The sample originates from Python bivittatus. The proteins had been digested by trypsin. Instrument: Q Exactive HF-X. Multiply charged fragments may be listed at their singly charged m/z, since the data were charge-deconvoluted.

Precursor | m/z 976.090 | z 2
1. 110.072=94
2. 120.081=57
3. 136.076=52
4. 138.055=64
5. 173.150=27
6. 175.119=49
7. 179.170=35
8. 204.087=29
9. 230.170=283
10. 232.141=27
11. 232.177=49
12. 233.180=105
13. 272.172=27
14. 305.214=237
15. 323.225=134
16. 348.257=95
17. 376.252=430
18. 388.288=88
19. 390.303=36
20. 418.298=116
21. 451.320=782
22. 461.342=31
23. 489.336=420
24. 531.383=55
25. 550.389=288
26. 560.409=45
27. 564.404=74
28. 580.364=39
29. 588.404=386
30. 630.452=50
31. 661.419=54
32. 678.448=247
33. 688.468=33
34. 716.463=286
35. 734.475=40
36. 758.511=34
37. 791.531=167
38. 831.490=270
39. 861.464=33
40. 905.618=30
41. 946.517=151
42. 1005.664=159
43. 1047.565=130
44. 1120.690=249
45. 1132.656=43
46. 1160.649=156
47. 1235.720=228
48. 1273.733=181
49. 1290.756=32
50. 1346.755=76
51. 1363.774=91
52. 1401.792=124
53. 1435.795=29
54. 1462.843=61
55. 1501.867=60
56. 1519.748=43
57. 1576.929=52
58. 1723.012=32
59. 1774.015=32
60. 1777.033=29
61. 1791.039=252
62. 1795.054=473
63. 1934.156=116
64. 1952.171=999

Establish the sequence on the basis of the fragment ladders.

Precursor neutral mass is 1950.165 Da (m/z 976.090, charge state 2+).

y series, C-terminal end first, starting from the mass of water plus a proton (19.018):
y1 451.320: +432.302 = K(+304.21)
y2 550.389: +99.069 = V
y3 678.448: +128.059 = Q
y4 791.531: +113.083 = L/I
y6 1005.664: +214.133 = a mass that would fit L/I + T
y7 1120.690: +115.026 = D
y8 1235.720: +115.030 = perhaps D
y9 1363.774: +128.054 = Q
y10 1462.843: +99.069 = V
Last y ion to whole peptide (MH+): 488.33 = a mass that would fit A + L/I, after taking off the terminal +304.21

b ions read from the N-terminal end; the starting point is a proton (1.007):
b1 376.252: +375.245 = A with the terminal +304.21
b2 489.336: +113.084 = L/I
b3 588.404: +99.068 = V
b4 716.463: +128.059 = Q
b5 831.490: +115.027 = perhaps D
b6 946.517: +115.027 = D
b7 1047.565: +101.048 = T
b8 1160.649: +113.084 = L/I
b9 1273.733: +113.084 = L/I
b10 1401.792: +128.059 = Q
Step from the last b ion to MH+ less water: 531.37 = a mass that would fit K(+304.21) + V

What the steps support is (tmtpro)-ALVQ<115.027>DTLLQVK(tmtpro); they leave the rest open. Read L as L or I.

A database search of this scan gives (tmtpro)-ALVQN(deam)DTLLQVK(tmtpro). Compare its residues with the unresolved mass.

115.027 = N(deam) (calculated 115.027)
Its calculated mass is 1950.165 Da, and the precursor gives 1950.165.

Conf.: 0.99
Explained peaks:
mz,ion
451.320,y_1
550.389,y_2
678.448,y_3
791.531,y_4
1005.664,y_6
1120.690,y_7
1235.720,y_8
1363.774,y_9
1462.843,y_10
376.252,b_1
489.336,b_2
588.404,b_3
716.463,b_4
831.490,b_5
946.517,b_6
1047.565,b_7
1160.649,b_8
1273.733,b_9
1401.792,b_10
661.419,y_3-NH3
1346.755,y_9-NH3
348.257,a_1
461.342,a_2
560.409,a_3
688.468,a_4
1132.656,a_8
305.214,whole tag